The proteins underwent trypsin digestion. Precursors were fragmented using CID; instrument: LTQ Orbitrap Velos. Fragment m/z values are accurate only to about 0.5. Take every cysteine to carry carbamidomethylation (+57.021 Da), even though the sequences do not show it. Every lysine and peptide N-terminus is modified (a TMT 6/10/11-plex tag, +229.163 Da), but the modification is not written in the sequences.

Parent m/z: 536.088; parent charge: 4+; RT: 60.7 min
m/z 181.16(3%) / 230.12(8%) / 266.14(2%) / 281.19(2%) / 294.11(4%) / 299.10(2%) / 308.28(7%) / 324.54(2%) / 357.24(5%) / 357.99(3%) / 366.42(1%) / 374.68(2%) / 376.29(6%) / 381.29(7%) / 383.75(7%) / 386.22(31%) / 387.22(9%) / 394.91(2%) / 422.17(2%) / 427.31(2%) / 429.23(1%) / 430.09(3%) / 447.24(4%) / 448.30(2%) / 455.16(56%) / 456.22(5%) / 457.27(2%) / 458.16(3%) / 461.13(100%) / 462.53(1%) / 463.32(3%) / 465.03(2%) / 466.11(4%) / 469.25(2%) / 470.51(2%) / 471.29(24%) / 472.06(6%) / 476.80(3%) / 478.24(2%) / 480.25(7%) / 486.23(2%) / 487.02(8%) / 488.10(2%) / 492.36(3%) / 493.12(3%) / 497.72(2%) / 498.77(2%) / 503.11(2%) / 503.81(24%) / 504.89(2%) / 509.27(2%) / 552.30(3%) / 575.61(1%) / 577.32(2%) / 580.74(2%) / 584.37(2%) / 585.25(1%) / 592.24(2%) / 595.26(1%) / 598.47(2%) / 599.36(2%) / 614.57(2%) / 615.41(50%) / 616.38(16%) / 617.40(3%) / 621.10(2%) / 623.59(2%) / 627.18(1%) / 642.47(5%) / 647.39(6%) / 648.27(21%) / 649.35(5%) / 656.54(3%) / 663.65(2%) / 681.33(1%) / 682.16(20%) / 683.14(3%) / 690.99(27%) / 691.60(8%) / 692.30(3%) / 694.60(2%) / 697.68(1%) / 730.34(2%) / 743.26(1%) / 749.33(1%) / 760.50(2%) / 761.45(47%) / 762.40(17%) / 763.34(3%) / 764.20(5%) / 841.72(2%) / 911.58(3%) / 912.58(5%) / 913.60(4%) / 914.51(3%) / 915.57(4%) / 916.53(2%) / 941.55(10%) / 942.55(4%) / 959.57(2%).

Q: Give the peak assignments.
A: 376.29: y1, 447.24: y2, 615.41: y4, 487.02: y5 2+, 642.47: y8 2+, 690.99: y9 2+, 461.13: y9 3+, 577.32: b3, 648.27: b4, 761.45: b5, 682.16: y9-H2O 2+, 455.16: y9-H2O 3+, 941.55: b7-H2O, 471.29: b7-H2O 2+, 616.38: y4 isotope, 649.35: b4 isotope, 762.40: b5 isotope, 942.55: b7-H2O isotope

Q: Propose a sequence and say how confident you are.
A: FAEALPTLPKPAAK 0.99